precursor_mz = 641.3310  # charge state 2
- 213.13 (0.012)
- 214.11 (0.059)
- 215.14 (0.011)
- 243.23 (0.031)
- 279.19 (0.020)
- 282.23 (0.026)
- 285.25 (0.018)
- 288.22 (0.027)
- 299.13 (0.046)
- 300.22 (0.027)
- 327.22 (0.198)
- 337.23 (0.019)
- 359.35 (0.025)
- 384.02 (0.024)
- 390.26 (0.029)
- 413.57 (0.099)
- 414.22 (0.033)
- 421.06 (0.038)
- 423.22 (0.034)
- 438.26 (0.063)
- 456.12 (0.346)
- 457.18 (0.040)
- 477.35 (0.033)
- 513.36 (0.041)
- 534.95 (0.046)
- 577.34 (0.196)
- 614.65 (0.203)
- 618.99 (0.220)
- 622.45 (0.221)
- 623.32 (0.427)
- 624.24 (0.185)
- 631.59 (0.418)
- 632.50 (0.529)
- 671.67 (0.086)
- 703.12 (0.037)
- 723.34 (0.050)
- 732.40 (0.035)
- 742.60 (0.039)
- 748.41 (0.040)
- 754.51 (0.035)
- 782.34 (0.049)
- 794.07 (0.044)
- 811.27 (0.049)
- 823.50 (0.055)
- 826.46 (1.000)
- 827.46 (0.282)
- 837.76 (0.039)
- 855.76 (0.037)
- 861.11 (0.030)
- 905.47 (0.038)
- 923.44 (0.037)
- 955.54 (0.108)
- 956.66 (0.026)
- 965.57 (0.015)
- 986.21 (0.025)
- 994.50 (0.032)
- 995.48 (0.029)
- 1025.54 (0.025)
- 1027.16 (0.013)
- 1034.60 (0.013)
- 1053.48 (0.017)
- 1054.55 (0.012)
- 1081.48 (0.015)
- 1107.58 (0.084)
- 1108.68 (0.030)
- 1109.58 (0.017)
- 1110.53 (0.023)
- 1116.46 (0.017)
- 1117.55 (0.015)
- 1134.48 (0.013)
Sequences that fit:
- (fo)-ANLEPQNQALR (fairly confident)
PTMs: formylation on the N-terminus; Precursor error: +0.1 ppm; Matched intensity: 50%; Backbone bonds with an ion: 6 of 10; Neutral mass: 1280.647 Da
Explained peaks: 288.22 -> y2; 359.35 -> y3; 826.46 -> y7; 413.57 -> y7++; 955.54 -> y8; 534.95 -> y9++; 214.11 -> b2; 327.22 -> b3; 456.12 -> b4; 923.44 -> b8; 994.50 -> b9; 1107.58 -> b10; 438.26 -> b4-H2O; 905.47 -> b8-H2O; 299.13 -> a3; 632.50 -> precursor-H2O++; 457.18 -> b4 13C; 827.46 -> y7 13C; 956.66 -> y8 13C; 1108.68 -> b10 13C

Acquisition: The sample under study is from Arabidopsis thaliana. Digestion was done with trypsin. Which instrument? LTQ Orbitrap Velos. The fragment scans are low resolution (about ±0.5 m/z).